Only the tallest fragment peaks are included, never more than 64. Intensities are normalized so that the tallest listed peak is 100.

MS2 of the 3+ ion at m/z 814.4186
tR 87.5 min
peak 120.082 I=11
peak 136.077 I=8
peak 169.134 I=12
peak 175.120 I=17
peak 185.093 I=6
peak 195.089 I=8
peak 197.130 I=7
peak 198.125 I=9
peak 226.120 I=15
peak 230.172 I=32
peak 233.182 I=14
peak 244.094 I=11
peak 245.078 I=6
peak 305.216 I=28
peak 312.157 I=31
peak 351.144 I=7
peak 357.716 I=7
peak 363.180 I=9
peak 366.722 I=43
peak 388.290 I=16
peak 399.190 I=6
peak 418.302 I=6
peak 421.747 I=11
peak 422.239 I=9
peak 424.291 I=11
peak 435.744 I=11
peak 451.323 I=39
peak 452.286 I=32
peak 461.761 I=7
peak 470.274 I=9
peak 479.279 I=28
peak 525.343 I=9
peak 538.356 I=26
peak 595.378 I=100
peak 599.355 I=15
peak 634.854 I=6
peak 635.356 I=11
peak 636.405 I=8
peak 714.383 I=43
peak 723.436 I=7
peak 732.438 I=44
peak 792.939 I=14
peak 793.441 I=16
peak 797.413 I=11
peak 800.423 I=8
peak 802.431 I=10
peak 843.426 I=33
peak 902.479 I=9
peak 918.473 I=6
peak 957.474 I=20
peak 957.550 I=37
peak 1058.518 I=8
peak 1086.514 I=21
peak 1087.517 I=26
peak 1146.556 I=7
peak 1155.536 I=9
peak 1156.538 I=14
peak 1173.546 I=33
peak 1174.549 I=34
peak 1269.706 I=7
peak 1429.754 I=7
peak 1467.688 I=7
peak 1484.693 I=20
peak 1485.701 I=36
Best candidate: [TMTpro]-FFDENESPVDPQHGSK[TMTpro] (confidence 99%)
Modified residues: a TMTpro tag on the N-terminus and a TMTpro tag on K16; Explained intensity: 76%; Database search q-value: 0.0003; Source protein: Protein GOLM2 (Golm2, Q6P2L7); Location: 359-374; Organism: Mus musculus
What each peak is: 120.082 (F immonium); 169.134 (int(PV-CO)); 185.093 (int(SP)); 195.089 (int(HG)); 197.130 (int(PV)); 198.125 (int(PQ-CO)); 226.120 (int(PQ)); 244.094 (int(EN)); 245.078 (int(DE)); 305.216 (whole tag); 312.157 (int(PVD)); 357.716 (y4-H2O^2); 363.180 (int(PQH)); 366.722 (y4^2); 399.190 (int(SPVD)); 421.747 (y5-H2O^2); 422.239 (y5-NH3^2); 424.291 (a1); 451.323 (y1); 452.286 (b1); 470.274 (y6-H2O^2); 479.279 (y6^2); 538.356 (y2); 595.378 (y3); 599.355 (b2); 634.854 (y9^2); 714.383 (b3); 732.438 (y4); 843.426 (b4); 957.474 (b5); 957.550 (y6); 1058.518 (a6); 1086.514 (b6); 1087.517 (b6 iso1); 1155.536 (b7-H2O); 1173.546 (b7); 1174.549 (b7 iso1); 1484.693 (b10); 1485.701 (b10 iso1)

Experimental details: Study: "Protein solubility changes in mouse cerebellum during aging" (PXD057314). Origin (species): Mus musculus. Sample conditions: run type: fraction series; material: cerebellum; fraction: 64. The proteins had been digested by trypsin. Acquisition: HCD on Orbitrap Exploris 480.